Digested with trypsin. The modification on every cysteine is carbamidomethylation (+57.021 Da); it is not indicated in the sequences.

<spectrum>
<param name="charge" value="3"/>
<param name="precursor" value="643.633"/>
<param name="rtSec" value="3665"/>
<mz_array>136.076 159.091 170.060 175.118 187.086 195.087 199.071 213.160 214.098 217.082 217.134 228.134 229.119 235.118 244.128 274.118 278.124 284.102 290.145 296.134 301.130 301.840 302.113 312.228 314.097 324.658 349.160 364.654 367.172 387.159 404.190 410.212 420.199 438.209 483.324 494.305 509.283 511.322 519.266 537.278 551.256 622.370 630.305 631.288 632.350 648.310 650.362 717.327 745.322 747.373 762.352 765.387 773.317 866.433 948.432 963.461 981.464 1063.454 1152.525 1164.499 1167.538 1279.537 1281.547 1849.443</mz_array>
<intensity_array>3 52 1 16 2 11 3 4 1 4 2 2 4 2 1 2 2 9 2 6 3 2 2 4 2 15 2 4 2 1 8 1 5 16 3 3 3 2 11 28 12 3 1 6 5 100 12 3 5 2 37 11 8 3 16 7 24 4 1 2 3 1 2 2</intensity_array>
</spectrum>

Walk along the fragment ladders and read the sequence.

Charge 3+ and m/z 643.633 put the neutral mass of the precursor at 1927.877 Da.

For the y series, read from the C-terminus and start from water plus a proton (19.018):
y1 175.118: +156.100 = R
y2 290.145: +115.027 = D
y3 404.190: +114.045 = N
y4 551.256: +147.066 = F
y5 648.310: +97.054 = P
y6 762.352: +114.042 = N
y7 948.432: +186.080 = W
y8 1063.454: +115.022 = D
y9 1164.499: +101.045 = T
y10 1279.537: +115.038 = D
MH+ exceeds the last y ion by 649.35, corresponding to a gap, not read here

b ladder (N-terminus first), start = proton (1.007):
b2 195.087: +194.080 = a gap that fits G + H (order open)
b3 296.134: +101.047 = T
b4 367.172: +71.038 = A
b5 438.209: +71.037 = A
b6 537.278: +99.069 = V
b7 650.362: +113.084 = L/I
b8 765.387: +115.025 = D
b9 866.433: +101.046 = T
b10 981.464: +115.031 = D
b11 1167.538: +186.074 = W

So far the sequence reads [gap 194.080]TAAVLDTDWNPFNDR, with masses in place of the unread parts. Any L could be I.

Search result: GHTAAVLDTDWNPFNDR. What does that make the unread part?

Gap 194.080 -> GH (194.080)
Peptide mass: 1927.881 Da (calculated).

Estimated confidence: 99%
Labelled peaks: 159.09 [immonium W]; 175.12 [y1]; 195.09 [b2]; 199.07 [int DT-H2O]; 213.16 [int VL]; 217.08 [int DT]; 229.12 [int LD]; 244.13 [int TAA]; 274.12 [int DW-CO]; 278.12 [b3-H2O]; 290.15 [y2]; 296.13 [b3]; 301.13 [int WN]; 302.11 [int DW]; 324.66 [y5^2]; 349.16 [b4-H2O]; 367.17 [b4]; 387.16 [y3-NH3]; 404.19 [y3]; 410.21 [a5]; 420.20 [b5-H2O]; 438.21 [b5]; 509.28 [a6]; 519.27 [b6-H2O]; 537.28 [b6]; 551.26 [y4]; 622.37 [a7]; 631.29 [y5-NH3]; 632.35 [b7-H2O]; 648.31 [y5]; 650.36 [b7]; 745.32 [y6-NH3]; 747.37 [b8-H2O]; 762.35 [y6]; 765.39 [b8]; 866.43 [b9]; 948.43 [y7]; 963.46 [b10-H2O]; 981.46 [b10]; 1063.45 [y8]; 1164.50 [y9]; 1167.54 [b11]; 1279.54 [y10]